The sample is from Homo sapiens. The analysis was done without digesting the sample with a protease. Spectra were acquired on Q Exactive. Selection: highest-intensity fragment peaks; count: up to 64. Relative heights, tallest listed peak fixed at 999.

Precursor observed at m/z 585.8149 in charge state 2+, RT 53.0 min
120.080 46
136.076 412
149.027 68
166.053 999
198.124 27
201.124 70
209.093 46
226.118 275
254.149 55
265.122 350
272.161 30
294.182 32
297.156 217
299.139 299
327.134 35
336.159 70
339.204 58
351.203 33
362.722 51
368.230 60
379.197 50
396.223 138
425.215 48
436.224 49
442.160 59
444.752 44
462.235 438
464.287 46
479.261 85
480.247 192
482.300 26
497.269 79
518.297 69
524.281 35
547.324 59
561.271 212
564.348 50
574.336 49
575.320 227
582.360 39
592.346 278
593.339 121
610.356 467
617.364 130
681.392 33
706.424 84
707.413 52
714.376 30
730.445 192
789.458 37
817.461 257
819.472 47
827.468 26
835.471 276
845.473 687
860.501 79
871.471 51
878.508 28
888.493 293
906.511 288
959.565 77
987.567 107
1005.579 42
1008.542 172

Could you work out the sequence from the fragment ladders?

The precursor ion (m/z 585.8149, charge 2+) has a neutral mass of 1169.615 Da.

y series (read from the C-terminus; start 19.018, water plus a proton):
y1 166.053: +147.035 = M(+15.99)
y2 265.122: +99.069 = V
y3 336.159: +71.037 = A
y5 561.271: +225.112 = possibly P + Q (order not shown)
From: last y ion; to: whole peptide (MH+); difference: 609.35 = a stretch that the mass alone does not identify

b series from the N-terminal end, starting value H+ (1.007):
b2 226.118: +225.111 = possibly P + Q (order not shown)
b3 339.204: +113.086 = L/I
b4 396.223: +57.019 = G
b5 497.269: +101.046 = T
b6 610.356: +113.087 = L/I
b7 707.413: +97.057 = P
b8 835.471: +128.058 = Q
b9 906.511: +71.040 = A
b10 1005.579: +99.068 = V
The gap from the last b ion to the whole peptide (MH+, less water) is 147.03, which corresponds to M(+15.99)

The steps fix [225.111]LGTLPQAVM[Oxidation], where a mass stands for residues that they leave open. L is written for L/I.

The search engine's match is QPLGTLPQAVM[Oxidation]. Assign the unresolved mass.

Gap 225.111 -> QP (225.111)
Total: 1169.611 Da calculated, 1169.615 Da from the precursor.

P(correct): 99%
Fragment annotation: y1 = 166.053 | a2 = 198.124 | y2-CH4SO = 201.124 | b2-NH3 = 209.093 | b2 = 226.118 | y2 = 265.122 | y3-CH4SO = 272.161 | int(PQA) = 297.156 | y3 = 336.159 | b3 = 339.204 | a4 = 368.230 | b4-NH3 = 379.197 | b4 = 396.223 | b5-H2O = 479.261 | b5-NH3 = 480.247 | int(PLGTL) = 482.300 | b5 = 497.269 | y5 = 561.271 | a6 = 582.360 | b6-H2O = 592.346 | b6-NH3 = 593.339 | b6 = 610.356 | b7 = 707.413 | b8-H2O = 817.461 | b8 = 835.471 | a9 = 878.508 | b9-H2O = 888.493 | b9 = 906.511 | b10-H2O = 987.567 | b10 = 1005.579
Likely interfering peptide: YYDLVRTEI, 2+, precursor 586.31. Ions: b2 = 327.134 | b3 = 442.160 | y4 = 518.297 | y5 = 617.364 | y6 = 730.445 | y7 = 845.473 | y8 = 1008.542